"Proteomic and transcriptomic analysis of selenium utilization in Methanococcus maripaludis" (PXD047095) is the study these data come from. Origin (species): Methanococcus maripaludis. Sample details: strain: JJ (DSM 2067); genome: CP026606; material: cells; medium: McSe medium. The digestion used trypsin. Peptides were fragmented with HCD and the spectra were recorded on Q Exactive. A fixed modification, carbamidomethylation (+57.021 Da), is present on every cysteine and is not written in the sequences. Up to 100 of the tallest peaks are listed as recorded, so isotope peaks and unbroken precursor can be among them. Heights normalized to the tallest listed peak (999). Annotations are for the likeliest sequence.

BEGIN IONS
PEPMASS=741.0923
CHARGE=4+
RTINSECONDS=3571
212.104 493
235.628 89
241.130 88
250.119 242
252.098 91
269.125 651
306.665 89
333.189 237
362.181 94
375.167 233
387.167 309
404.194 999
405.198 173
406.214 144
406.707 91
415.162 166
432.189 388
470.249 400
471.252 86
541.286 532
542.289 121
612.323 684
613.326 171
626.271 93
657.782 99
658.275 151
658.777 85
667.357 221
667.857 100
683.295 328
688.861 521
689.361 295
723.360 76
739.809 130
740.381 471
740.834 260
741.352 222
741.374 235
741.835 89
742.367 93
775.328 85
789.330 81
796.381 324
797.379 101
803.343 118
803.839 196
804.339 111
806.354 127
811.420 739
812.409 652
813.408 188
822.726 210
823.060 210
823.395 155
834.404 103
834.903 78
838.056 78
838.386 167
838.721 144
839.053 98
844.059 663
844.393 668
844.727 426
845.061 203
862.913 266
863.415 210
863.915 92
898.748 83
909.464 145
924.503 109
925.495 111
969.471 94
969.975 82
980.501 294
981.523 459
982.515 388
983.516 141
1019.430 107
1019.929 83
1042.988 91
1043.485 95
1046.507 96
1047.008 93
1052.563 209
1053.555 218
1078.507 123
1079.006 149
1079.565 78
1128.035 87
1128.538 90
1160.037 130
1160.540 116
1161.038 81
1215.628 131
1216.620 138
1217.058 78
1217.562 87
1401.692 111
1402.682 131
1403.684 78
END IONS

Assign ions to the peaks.
y3 333.189, y4 470.249, y4++ 235.628, y5 541.286, y6 612.323, y6++ 306.665, y8 811.420, y8++ 406.214, y9 924.503, y10 981.523, y11 1052.563, y12 1215.628, y14 1401.692, y16++ 834.404, y17++ 862.913, y19++ 969.471, y20++ 1042.988, y21++ 1078.507, y22++ 1160.037, y23++ 1217.058, y24+++ 844.059, b3 269.125, b4 432.189, b7 806.354, b19++ 1019.430, y7-NH3 723.360, y7-NH3++ 362.181, y21-CH4SO++ 1046.507, y22-CH4SO++ 1128.035, b3-NH3 252.098, b4-NH3 415.162, b7-NH3 789.330, a3 241.130, a4 404.194, int. PN 212.104, int. PNY 375.167, a4 iso1 405.198, y4 iso1 471.252, y5 iso1 542.289, y6 iso1 613.326, y16++ iso1 834.903, y24+++ iso1 844.393, y24+++ iso2 844.727, y24+++ iso3 845.061, y17++ iso1 863.415, y17++ iso2 863.915, y19++ iso1 969.975, b19++ iso1 1019.929, y20++ iso1 1043.485, y21-CH4SO++ iso1 1047.008, y21++ iso1 1079.006, y22-CH4SO++ iso1 1128.538, y22++ iso1 1160.540, y22++ iso2 1161.038, y23++ iso1 1217.562

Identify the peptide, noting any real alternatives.
GPNYPNYAM[Oxidation]NVGHQ[Deamidated]GEYAGIAQAAHSAR
Certainty: highly likely, 95%

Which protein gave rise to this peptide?
Methyl-coenzyme M reductase subunit alpha (HNP86_000167, A0A7J9NQV7), residues 475 to 502 (not unique: other genes encoding it, 4).

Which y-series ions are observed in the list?
y3, y4, y5, y6, y8, y9, y10, y11, y12, y14, y16, y17, y19, y20, y21, y22, y23 and y24.

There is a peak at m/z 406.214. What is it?
That's y8++ at m/z 406.214, in other words the last 8 residues (AQAAHSAR), charge 2+.

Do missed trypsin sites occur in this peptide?
No missed sites.